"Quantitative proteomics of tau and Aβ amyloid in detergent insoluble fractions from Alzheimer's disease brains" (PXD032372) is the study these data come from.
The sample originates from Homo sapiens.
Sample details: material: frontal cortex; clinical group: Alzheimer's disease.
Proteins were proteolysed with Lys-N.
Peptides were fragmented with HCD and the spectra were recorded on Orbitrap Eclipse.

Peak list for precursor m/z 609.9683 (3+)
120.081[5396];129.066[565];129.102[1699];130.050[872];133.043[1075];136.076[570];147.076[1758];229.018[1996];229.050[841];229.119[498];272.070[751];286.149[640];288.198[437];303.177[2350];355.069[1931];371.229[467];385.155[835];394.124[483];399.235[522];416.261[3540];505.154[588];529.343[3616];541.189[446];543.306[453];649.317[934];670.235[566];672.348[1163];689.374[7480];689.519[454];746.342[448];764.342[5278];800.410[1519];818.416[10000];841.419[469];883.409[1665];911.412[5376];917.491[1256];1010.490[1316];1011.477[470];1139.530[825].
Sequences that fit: {"KIEYDDFVEC(cam)LLRQ": "very high"}
Modified residues: carbamidomethylation on C10; Formula: C81H126N20O26S; Monoisotopic mass: 1826.8873 Da; Error: -2.3 ppm; Matched intensity: 83%; Backbone bonds with an ion: 10 of 13; Source protein: NADH dehydrogenase [ubiquinone] iron-sulfur protein 5 (NDUFS5, O43920); Residues: 57-70; Species: Homo sapiens; Order not fixed by the main ion series: K1-E3, Y4-D5
Peak identities: y1 = 147.08, y2 = 303.18, y3 = 416.26, y4 = 529.34, y5 = 689.37, y6 = 818.42, y7 = 917.49, b3 = 371.23, b5 = 649.32, b6 = 764.34, b7 = 911.41, b8 = 1010.49, b9 = 1139.53, b13^2+ = 841.42, y1-H2O = 129.07, y1-NH3 = 130.05, y2-NH3 = 286.15, y3-NH3 = 399.24, y5-NH3 = 672.35, y6-H2O = 800.41, b6-H2O = 746.34, internal-VE = 229.12, internal-YDD = 394.12, internal-YDDF = 541.19, internal-C(cam)LLR = 543.31, imm F = 120.08, imm C(cam) = 133.04, imm Y = 136.08